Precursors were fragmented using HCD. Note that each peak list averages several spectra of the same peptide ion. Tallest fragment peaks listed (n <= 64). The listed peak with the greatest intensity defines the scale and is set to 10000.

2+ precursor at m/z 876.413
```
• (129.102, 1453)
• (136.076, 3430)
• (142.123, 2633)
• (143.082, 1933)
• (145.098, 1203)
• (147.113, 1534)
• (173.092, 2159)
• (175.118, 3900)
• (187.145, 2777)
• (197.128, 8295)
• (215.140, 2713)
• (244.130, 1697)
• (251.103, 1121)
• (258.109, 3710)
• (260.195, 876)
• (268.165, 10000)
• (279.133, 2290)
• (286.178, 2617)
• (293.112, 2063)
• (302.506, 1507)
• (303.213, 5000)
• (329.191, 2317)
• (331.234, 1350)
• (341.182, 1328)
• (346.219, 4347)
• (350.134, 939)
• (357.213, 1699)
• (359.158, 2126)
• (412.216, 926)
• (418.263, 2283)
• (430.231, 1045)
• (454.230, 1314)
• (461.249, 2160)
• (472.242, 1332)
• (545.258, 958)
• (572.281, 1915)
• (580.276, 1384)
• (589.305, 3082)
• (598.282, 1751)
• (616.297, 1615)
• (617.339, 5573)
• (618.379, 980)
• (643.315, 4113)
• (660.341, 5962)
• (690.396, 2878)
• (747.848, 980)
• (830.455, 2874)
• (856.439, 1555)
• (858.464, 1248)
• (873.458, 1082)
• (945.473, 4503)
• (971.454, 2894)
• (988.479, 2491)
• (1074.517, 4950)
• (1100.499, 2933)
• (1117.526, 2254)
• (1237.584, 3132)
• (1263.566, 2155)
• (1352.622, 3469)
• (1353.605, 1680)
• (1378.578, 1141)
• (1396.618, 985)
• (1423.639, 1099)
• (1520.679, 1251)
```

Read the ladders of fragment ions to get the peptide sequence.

Precursor m/z = 876.413, charge = 2+, neutral mass = 1750.811 Da.

Take water plus a proton (19.018) as the start and read the y series from the C-terminus:
y1 175.118: +156.100 = R
y2 346.219: +171.101 = K(+43.01)
y3 461.249: +115.030 = D
y4 589.305: +128.056 = Q
y5 660.341: +71.036 = A
y7 873.458: +213.117 = a gap (could be G + R, or N + V, in either order)
y8 988.479: +115.021 = D
y9 1117.526: +129.047 = E
Gap from the last y ion to MH+: 634.29 = an unassigned stretch

Take a proton (1.007) as the start and read the b series from the N-terminus:
b2 215.140: +214.133 = a gap (could be L/I + T, in either order)
b3 286.178: +71.038 = A
b4 357.213: +71.035 = A
b5 472.242: +115.029 = D

The complement of y 1117.526 lies 163.06 from b 472.242: Y

Result: <gap 214.133>AADYED<gap 213.117>AQDK[+43.0058]R, incomplete where a mass is shown.

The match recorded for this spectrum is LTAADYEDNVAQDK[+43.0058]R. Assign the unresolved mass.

- LT: calculated 214.132, observed 214.133
- NV: calculated 213.111, observed 213.117
Calculated mass 1750.812 Da; observed 1750.811 Da.

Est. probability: 99%
Labelled peaks: 136.076 imm. Y, 143.082 int. AA, 145.098 int. TA-CO, 173.092 int. TA, 175.118 y1, 187.145 a2, 197.128 b2-H2O, 215.140 b2, 244.130 int. TAA, 258.109 int. AAD, 268.165 b3-H2O, 286.178 b3, 293.112 int. YE, 329.191 y2-NH3, 346.219 y2, 350.134 int. ADY, 357.213 b4, 359.158 int. TAAD, 454.230 b5-H2O, 461.249 y3, 472.242 b5, 572.281 y4-NH3, 589.305 y4, 643.315 y5-NH3, 660.341 y5, 856.439 y7-NH3, 873.458 y7, 971.454 y8-NH3, 988.479 y8, 1100.499 y9-NH3, 1117.526 y9, 1263.566 y10-NH3, 1378.578 y11-NH3, 1520.679 y13-NH3